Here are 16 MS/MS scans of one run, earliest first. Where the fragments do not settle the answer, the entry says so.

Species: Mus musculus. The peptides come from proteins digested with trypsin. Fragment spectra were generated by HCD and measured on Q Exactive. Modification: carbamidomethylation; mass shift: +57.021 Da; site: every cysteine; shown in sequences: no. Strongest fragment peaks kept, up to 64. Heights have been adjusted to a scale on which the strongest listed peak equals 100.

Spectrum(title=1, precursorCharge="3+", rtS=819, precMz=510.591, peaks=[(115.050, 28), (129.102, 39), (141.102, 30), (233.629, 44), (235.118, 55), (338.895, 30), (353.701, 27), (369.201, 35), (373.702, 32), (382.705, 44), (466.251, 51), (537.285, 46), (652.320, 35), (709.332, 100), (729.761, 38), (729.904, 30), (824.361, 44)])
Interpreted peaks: [(369.201, "y(3) +GHR"), (466.251, "y(4) +P"), (233.629, "y(4)^2"), (537.285, "y(5) +A"), (652.320, "y(6) +D"), (709.332, "y(7) +G"), (824.361, "y(8) +N(+0.98)"), (353.701, "b(5)^2"), (235.118, "internal-PH")]
Peptide: KK(+114.04)PHTN(+0.98)GDAPGHR
Probability: 85%
Other contenders: something unlisted (prob. 15%)

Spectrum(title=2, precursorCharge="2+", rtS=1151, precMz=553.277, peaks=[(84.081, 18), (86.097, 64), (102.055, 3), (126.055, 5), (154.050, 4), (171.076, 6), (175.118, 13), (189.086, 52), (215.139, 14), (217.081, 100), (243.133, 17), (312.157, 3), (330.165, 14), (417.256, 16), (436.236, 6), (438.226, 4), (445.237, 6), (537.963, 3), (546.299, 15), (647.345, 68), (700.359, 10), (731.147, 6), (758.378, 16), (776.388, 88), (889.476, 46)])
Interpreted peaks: [(175.118, "y(1) +R"), (417.256, "y(2) +K(+114.04)"), (647.345, "y(4) +ET"), (776.388, "y(5) +E"), (889.476, "y(6) +L"), (445.237, "y(6)^2"), (217.081, "b(2) +TD"), (330.165, "b(3) +L"), (758.378, "y(5)-H2O"), (436.236, "y(6)-H2O^2"), (312.157, "b(3)-H2O"), (189.086, "a(2)"), (215.139, "internal-LE-CO"), (243.133, "internal-LE"), (86.097, "imm. L/I"), (102.055, "imm. E")]
Peptide: TDLEETK(+114.04)R
Probability: 95%

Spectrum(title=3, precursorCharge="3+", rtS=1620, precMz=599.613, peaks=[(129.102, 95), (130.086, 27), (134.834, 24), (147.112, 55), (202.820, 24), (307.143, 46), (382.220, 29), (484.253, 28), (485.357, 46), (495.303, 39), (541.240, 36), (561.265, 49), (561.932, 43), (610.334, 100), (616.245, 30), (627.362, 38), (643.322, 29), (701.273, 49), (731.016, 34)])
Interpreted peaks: [(147.112, "y(1) +K"), (307.143, "y(2) +C"), (541.240, "y(4) +AY"), (701.273, "y(5) +C"), (382.220, "b(3) +RPQ"), (495.303, "b(4) +L"), (610.334, "b(5) +D"), (484.253, "b(7)^2 +K(+114.04)D"), (129.102, "y(1)-H2O"), (130.086, "y(1)-NH3")]
Peptide: RPQLDK(+114.04)DQCAYCK with an M+1 precursor
Probability: 99%

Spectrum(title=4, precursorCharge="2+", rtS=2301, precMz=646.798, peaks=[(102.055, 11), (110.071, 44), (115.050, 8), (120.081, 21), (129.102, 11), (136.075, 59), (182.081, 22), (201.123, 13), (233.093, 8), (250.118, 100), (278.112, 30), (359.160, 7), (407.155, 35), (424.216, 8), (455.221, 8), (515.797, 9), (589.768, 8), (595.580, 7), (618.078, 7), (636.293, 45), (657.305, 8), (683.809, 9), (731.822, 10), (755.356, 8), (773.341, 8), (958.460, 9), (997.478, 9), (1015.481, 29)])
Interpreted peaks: [(182.081, "y(1) +Y"), (424.216, "y(2) +K(+114.04)"), (636.293, "y(4) +PD"), (1015.481, "y(7) +ELH"), (589.768, "y(8)^2 +Y"), (278.112, "b(2) +NY"), (407.155, "b(3) +E"), (657.305, "b(5) +LH"), (997.478, "y(7)-H2O"), (250.118, "a(2)"), (455.221, "internal-PDK(+114.04)"), (102.055, "imm. E"), (110.071, "imm. H"), (136.075, "imm. Y")]
Peptide: NYELHPDK(+114.04)Y
Probability: 99%

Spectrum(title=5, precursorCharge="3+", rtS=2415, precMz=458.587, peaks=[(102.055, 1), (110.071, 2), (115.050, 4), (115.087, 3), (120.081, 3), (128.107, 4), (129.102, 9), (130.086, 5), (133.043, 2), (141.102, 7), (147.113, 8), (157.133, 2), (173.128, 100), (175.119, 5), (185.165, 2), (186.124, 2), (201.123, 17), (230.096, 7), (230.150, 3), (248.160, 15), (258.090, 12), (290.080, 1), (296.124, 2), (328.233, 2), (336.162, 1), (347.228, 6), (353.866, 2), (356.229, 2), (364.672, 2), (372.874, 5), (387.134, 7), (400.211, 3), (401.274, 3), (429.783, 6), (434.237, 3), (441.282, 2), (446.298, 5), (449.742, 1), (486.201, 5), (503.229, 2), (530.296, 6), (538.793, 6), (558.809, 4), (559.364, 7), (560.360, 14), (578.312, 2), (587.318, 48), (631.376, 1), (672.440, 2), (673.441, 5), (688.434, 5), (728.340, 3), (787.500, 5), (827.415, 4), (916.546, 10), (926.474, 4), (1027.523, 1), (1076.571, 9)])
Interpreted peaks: [(147.113, "y(1) +K"), (248.160, "y(2) +T"), (347.228, "y(3) +V"), (446.298, "y(4) +V"), (688.434, "y(5) +K(+114.04)"), (787.500, "y(6) +V"), (916.546, "y(7) +E"), (1076.571, "y(8) +C"), (538.793, "y(8)^2"), (587.318, "y(9)^2 +P"), (201.123, "b(2) +SL"), (1027.523, "b(8)"), (129.102, "y(1)-H2O"), (130.086, "y(1)-NH3"), (230.150, "y(2)-H2O"), (578.312, "y(9)-H2O^2"), (173.128, "a(2)"), (230.096, "internal-PC-CO"), (258.090, "internal-PC"), (290.080, "internal-CE"), (387.134, "internal-PCE"), (441.282, "internal-VK(+114.04)V"), (486.201, "internal-PCEV"), (728.340, "internal-PCEVK(+114.04)"), (102.055, "imm. E"), (133.043, "imm. C(cam)")]
Peptide: SLPCEVK(+114.04)VVTK
Probability: 99%

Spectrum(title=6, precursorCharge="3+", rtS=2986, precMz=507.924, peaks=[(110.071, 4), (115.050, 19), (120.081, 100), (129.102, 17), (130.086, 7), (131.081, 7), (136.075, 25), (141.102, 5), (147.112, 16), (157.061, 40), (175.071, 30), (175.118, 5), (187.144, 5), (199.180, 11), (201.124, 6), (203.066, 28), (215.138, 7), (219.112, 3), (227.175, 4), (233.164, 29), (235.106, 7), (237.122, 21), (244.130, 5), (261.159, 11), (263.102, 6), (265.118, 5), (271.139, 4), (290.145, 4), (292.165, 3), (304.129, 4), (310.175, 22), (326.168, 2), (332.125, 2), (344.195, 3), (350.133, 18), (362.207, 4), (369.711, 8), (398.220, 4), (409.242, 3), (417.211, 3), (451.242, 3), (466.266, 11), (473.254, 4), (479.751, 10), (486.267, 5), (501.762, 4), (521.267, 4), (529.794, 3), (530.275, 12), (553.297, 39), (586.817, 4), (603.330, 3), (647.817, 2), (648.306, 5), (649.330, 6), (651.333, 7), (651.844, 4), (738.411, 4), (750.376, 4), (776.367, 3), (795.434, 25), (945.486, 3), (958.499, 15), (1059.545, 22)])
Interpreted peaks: [(147.112, "y(1) +K"), (310.175, "y(2) +Y"), (409.242, "y(3) +V"), (466.266, "y(4) +G"), (553.297, "y(5) +S"), (795.434, "y(6) +K(+114.04)"), (398.220, "y(6)^2"), (958.499, "y(7) +Y"), (479.751, "y(7)^2"), (1059.545, "y(8) +T"), (530.275, "y(8)^2"), (586.817, "y(9)^2 +L"), (203.066, "b(2) +SD"), (350.133, "b(3) +F"), (129.102, "y(1)-H2O"), (130.086, "y(1)-NH3"), (292.165, "y(2)-H2O"), (521.267, "y(8)-H2O^2"), (651.844, "y(10)-NH3^2"), (332.125, "b(3)-H2O"), (175.071, "a(2)"), (187.144, "internal-LT-CO"), (215.138, "internal-LT"), (233.164, "internal-FL-CO"), (235.106, "internal-DF-CO"), (237.122, "internal-TY-CO"), (244.130, "internal-SGV"), (261.159, "internal-FL"), (263.102, "internal-DF"), (265.118, "internal-TY"), (344.195, "internal-FLT-H2O"), (362.207, "internal-FLT"), (486.267, "internal-K(+114.04)SGV"), (120.081, "imm. F"), (136.075, "imm. Y")]
Peptide: SDFLTYK(+114.04)SGVYK
Probability: 99%

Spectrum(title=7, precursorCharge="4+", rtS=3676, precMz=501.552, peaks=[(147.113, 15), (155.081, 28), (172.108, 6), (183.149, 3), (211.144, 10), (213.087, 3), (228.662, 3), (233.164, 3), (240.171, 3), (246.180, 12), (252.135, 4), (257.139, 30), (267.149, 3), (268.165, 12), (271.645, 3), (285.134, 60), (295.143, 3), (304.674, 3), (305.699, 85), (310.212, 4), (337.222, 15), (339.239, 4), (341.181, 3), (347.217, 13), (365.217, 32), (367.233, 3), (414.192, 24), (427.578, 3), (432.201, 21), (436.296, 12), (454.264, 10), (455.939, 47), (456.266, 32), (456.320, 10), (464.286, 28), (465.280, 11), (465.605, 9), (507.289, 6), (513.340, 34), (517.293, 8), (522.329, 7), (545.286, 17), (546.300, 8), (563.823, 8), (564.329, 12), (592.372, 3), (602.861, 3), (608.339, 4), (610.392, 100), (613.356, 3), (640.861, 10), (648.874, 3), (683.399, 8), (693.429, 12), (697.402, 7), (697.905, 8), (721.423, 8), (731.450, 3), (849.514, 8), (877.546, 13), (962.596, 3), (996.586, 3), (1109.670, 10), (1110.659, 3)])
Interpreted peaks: [(147.113, "y(1) +K"), (246.180, "y(2) +V"), (456.320, "y(4) +PL"), (228.662, "y(4)^2"), (513.340, "y(5) +G"), (610.392, "y(6) +P"), (305.699, "y(6)^2"), (877.546, "y(9) +PGL"), (285.134, "b(2) +HF"), (432.201, "b(3) +F"), (545.286, "b(4) +I"), (563.823, "b(9)^2"), (640.861, "b(11)^2 +PG"), (427.578, "b(11)^3"), (697.402, "b(12)^2 +L"), (414.192, "b(3)-H2O"), (257.139, "a(2)"), (517.293, "a(4)"), (155.081, "internal-PG"), (183.149, "internal-LP-CO"), (211.144, "internal-LP"), (213.087, "internal-PD"), (252.135, "internal-PGP"), (267.149, "internal-FF-CO"), (268.165, "internal-LPG"), (295.143, "internal-FF"), (310.212, "internal-PLV"), (339.239, "internal-IKP"), (341.181, "internal-KPD"), (365.217, "internal-PGLP"), (367.233, "internal-GPLV"), (454.264, "internal-IKPD"), (464.286, "internal-PGPLV"), (608.339, "internal-PDKLPG"), (697.905, "b(12)^2 isotope")]
Peptide: HFFIKPDKLPGLPGPLVK
Probability: 99%

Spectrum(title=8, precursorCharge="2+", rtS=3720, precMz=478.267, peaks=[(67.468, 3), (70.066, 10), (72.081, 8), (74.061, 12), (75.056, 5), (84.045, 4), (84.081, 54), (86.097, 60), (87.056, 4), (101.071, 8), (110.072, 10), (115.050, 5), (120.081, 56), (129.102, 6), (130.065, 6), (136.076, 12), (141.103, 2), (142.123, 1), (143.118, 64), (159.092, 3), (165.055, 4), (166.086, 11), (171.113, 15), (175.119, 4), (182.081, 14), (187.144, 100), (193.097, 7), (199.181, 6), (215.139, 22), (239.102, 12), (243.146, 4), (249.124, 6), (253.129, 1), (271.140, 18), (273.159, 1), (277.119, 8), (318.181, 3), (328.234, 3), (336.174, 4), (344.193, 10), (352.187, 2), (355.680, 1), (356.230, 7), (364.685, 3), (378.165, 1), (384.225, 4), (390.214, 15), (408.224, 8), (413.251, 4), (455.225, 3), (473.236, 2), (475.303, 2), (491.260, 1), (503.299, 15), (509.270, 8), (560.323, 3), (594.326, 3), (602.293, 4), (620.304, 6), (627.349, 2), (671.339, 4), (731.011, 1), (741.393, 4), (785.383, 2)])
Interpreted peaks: [(182.081, "y(1) +Y"), (239.102, "y(2) +G"), (352.187, "y(3) +I"), (594.326, "y(4) +K(+114.04)"), (741.393, "y(5) +F"), (215.139, "b(2) +TL"), (344.193, "b(3)-H2O"), (74.061, "a(1)"), (187.144, "a(2)"), (143.118, "internal-IG-CO"), (171.113, "internal-IG"), (328.234, "internal-K(+114.04)I-CO"), (356.230, "internal-K(+114.04)I"), (390.214, "internal-FK(+114.04)"), (413.251, "internal-K(+114.04)IG"), (503.299, "internal-LFK(+114.04)"), (560.323, "internal-FK(+114.04)IG"), (86.097, "imm. L/I"), (120.081, "imm. F"), (136.076, "imm. Y")]
Peptide: TLFK(+114.04)IGY
Probability: 75%
Other contenders: something unlisted (prob. 25%)

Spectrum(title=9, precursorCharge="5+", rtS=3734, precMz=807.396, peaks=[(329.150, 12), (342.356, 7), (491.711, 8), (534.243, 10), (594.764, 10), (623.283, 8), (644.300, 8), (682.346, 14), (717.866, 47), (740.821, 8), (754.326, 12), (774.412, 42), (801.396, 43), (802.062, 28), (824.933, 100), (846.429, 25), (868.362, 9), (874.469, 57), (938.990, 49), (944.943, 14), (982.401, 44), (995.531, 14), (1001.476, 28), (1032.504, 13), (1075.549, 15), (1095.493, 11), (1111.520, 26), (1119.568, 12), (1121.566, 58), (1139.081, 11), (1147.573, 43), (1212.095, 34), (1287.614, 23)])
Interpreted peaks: [(1121.566, "y(9)"), (682.346, "y(10)^2 +K(+114.04)"), (717.866, "y(11)^2 +A"), (774.412, "y(12)^2 +L"), (824.933, "y(13)^2 +T"), (874.469, "y(14)^2 +V"), (938.990, "y(15)^2 +E"), (995.531, "y(16)^2 +L"), (1075.549, "y(17)^2 +C"), (1147.573, "y(19)^2 +GS"), (1212.095, "y(20)^2 +E"), (623.283, "b(6)"), (754.326, "b(7) +M"), (868.362, "b(8) +N"), (982.401, "b(9) +N"), (491.711, "b(9)^2"), (1095.493, "b(10) +L")]
Peptide: EDAVHAMNNLNGTELEGSCLEVTLAK(+114.04)PVDKEQYSR with an M+1 precursor
Probability: 65%
Other contenders: EDAVHAMNNLN(+0.98)GTELEGSCLEVTLAK(+114.04)PVDKEQYSR (prob. 25%)

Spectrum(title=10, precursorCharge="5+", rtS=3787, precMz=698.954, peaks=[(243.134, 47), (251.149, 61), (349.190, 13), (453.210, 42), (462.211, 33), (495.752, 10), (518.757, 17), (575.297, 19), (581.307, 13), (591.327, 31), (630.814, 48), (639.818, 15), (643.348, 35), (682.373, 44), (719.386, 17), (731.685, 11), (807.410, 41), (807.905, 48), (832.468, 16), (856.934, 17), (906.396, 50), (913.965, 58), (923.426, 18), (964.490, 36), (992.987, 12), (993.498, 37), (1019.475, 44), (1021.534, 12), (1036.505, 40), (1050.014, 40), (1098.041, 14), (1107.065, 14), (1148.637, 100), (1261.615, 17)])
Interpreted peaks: [(349.190, "y(3) +AMK"), (591.327, "y(4) +K(+114.04)"), (719.386, "y(5) +Q"), (832.468, "y(6) +L"), (807.410, "y(13)^2"), (856.934, "y(14)^2 +V"), (913.965, "y(15)^2 +N"), (964.490, "y(16)^2 +T"), (992.987, "y(17)^2 +G"), (1050.014, "y(18)^2 +N"), (923.426, "b(9)"), (462.211, "b(9)^2"), (1036.505, "b(10) +I"), (518.757, "b(10)^2"), (575.297, "b(11)^2 +L"), (639.818, "b(12)^2 +E"), (1098.041, "y(19)-NH3^2"), (906.396, "b(9)-NH3"), (453.210, "b(9)-H2O^2"), (1019.475, "b(10)-NH3"), (1261.615, "b(12)-NH3"), (630.814, "b(12)-H2O^2"), (243.134, "internal-EI"), (251.149, "internal-LH"), (807.905, "y(13)^2 isotope")]
Peptide: QGSLHVGDEILEINGTNVTNHSVDQLQK(+114.04)AMK with an M+1 precursor
Probability: 65%
Other contenders: QGSLHVGDEILEINGTNVTNHSVDQLQKAMK(+114.04) with an M+1 precursor (prob. 20%)

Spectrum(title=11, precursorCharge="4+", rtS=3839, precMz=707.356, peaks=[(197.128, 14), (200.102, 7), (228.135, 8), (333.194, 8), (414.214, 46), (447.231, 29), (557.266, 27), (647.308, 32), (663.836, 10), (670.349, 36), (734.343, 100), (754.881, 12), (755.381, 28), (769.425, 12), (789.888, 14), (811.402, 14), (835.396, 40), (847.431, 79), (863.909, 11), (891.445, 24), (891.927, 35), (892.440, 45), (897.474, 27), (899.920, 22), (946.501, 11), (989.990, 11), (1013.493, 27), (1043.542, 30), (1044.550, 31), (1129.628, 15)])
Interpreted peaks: [(447.231, "y(4)"), (811.402, "y(7) +NHL"), (1013.493, "y(9) +AM"), (863.909, "y(16)^2"), (557.266, "b(4)"), (670.349, "b(5) +L"), (769.425, "b(6) +V"), (897.474, "b(7) +Q")]
Peptide: K(+114.04)ENALVQMADASQAQLAMNHLSGQR with an M+1 precursor
Probability: 85%
Other contenders: something unlisted (prob. 15%)

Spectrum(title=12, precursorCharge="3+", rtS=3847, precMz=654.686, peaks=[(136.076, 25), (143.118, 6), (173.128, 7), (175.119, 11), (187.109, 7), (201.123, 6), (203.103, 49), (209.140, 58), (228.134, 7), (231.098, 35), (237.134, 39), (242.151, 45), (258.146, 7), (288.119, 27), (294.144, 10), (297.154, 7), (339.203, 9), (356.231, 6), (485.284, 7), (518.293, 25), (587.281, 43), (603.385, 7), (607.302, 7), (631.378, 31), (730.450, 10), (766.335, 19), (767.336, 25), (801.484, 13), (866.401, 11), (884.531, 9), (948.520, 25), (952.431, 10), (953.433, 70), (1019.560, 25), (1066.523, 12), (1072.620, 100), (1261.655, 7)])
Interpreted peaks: [(518.293, "y(3) +K(+114.04)EK"), (631.378, "y(4) +I"), (730.450, "y(5) +V"), (801.484, "y(6) +A"), (948.520, "y(7) +M(+15.99)"), (1019.560, "y(8) +A"), (1261.655, "y(10) +NQ"), (231.098, "b(2) +TE"), (288.119, "b(3) +G"), (258.146, "y(2)-H2O"), (203.103, "a(2)")]
Peptide: TEGLSVLNQAM(+15.99)AVIK(+114.04)EK with an M+1 precursor
Probability: 99%

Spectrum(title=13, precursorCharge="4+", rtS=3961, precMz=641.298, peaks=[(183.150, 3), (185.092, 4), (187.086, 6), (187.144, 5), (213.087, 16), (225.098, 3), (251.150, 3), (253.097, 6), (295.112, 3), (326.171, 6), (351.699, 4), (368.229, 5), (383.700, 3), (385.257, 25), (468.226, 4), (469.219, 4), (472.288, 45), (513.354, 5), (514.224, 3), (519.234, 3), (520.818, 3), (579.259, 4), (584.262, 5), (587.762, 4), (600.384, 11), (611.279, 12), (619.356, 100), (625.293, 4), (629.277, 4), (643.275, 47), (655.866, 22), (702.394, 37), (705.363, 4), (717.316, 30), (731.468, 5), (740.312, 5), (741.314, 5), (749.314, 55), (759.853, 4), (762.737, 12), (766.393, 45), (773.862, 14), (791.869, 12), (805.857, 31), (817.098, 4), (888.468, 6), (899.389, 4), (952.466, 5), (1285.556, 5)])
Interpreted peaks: [(385.257, "y(3) +PIR"), (472.288, "y(4) +S"), (619.356, "y(5) +F"), (766.393, "y(6) +M(+15.99)"), (383.700, "y(6)^2"), (952.466, "y(7) +W"), (185.092, "b(2) +SP"), (469.219, "b(4) +FH"), (1285.556, "b(11)"), (643.275, "b(11)^2"), (749.314, "b(13)^2 +PD"), (805.857, "b(14)^2 +L"), (368.229, "y(3)-NH3"), (702.394, "y(6)-CH4SO"), (351.699, "y(6)-CH4SO^2"), (888.468, "y(7)-CH4SO"), (468.226, "y(7)-NH3^2"), (740.312, "b(13)-H2O^2"), (213.087, "internal-PD"), (225.098, "internal-HS"), (251.150, "internal-LH"), (295.112, "internal-M(+15.99)F"), (326.171, "internal-PDL")]
Peptide: SPFHSMLHM(+31.99)GQPDLWM(+15.99)FSPIR
Probability: 20%
Other contenders: SPFHSM(+31.99)LHMGQPDLWM(+15.99)FSPIR (prob. 20%); something unlisted (prob. 60%)

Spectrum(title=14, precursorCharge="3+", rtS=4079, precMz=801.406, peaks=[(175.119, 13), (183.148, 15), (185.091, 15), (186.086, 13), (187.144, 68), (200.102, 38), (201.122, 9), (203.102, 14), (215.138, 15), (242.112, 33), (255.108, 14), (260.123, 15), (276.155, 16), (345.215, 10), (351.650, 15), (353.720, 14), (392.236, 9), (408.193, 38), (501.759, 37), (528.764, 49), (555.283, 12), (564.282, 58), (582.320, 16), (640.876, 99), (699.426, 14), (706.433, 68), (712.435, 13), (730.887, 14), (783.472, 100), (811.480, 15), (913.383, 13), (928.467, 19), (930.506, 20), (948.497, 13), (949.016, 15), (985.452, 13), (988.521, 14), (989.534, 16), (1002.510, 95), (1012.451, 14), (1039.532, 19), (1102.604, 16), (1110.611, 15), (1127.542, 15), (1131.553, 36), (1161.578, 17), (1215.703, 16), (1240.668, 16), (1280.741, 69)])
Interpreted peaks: [(187.144, "y(3)^2 +LLK"), (712.435, "y(7)"), (930.506, "y(9) +AM(+15.99)"), (1161.578, "y(11) +CA"), (351.650, "b(6)^2"), (408.193, "b(7)^2 +L"), (928.467, "b(8) +L"), (528.764, "b(9)^2 +Q"), (564.282, "b(10)^2 +A")]
Peptide: HPDHSQLLQALCAAM(+15.99)AGPNLLK with an M+1 precursor
Probability: 85%
Other contenders: something unlisted (prob. 15%)

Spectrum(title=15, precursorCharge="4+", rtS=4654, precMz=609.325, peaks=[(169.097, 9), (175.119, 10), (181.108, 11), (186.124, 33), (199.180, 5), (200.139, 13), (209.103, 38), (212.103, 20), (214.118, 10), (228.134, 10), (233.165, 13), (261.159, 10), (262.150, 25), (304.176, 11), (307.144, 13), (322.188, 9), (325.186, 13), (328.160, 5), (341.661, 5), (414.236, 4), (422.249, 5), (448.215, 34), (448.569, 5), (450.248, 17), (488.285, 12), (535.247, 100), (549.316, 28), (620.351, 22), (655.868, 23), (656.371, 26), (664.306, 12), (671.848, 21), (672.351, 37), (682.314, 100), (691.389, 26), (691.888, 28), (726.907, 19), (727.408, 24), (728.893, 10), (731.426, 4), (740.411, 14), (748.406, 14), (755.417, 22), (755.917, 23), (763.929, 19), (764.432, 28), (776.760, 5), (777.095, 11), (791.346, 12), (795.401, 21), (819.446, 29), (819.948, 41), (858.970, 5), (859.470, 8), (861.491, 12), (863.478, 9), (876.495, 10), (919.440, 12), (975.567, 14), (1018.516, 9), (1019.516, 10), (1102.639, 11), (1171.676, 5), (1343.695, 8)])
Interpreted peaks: [(175.119, "y(1) +R"), (262.150, "y(2) +S"), (448.215, "y(4) +GE"), (535.247, "y(5) +S"), (682.314, "y(6) +F"), (341.661, "y(6)^2"), (795.401, "y(7) +I"), (209.103, "b(2) +HA"), (322.188, "b(3) +L"), (450.248, "b(5) +GA"), (549.316, "b(6) +V"), (620.351, "b(7) +A"), (748.406, "b(8) +Q"), (861.491, "b(9) +L"), (1102.639, "b(11) +LQ"), (655.868, "b(13)^2 +HA"), (691.389, "b(14)^2 +A"), (726.907, "b(15)^2 +A"), (755.417, "b(16)^2 +G"), (819.446, "b(17)^2 +Q"), (664.306, "y(6)-H2O"), (304.176, "b(3)-H2O"), (422.249, "b(9)-H2O^2"), (181.108, "a(2)"), (214.118, "internal-AAA"), (228.134, "internal-GAV"), (233.165, "internal-IF-CO"), (261.159, "internal-IF"), (328.160, "internal-AAGQ"), (656.371, "b(13)^2 isotope"), (691.888, "b(14)^2 isotope"), (727.408, "b(15)^2 isotope"), (755.917, "b(16)^2 isotope"), (819.948, "b(17)^2 isotope")]
Peptide: HALGAVAQLLQHAAAGQIFSGESR with an M+2 precursor
Probability: 95%

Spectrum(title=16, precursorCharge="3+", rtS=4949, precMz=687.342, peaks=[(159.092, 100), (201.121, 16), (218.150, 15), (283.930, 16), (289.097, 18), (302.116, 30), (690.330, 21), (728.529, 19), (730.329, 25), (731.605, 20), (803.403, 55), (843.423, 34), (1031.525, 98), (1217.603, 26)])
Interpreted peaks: [(218.150, "y(2) +AK"), (690.330, "y(6)"), (1031.525, "y(9) +DLL"), (1217.603, "y(10) +W"), (730.329, "b(5)"), (201.121, "y(2)-NH3"), (289.097, "internal-QC"), (302.116, "internal-WD"), (159.092, "imm. W")]
Peptide: AK(+114.04)QCQLWDLLDDLEAK
Probability: 90%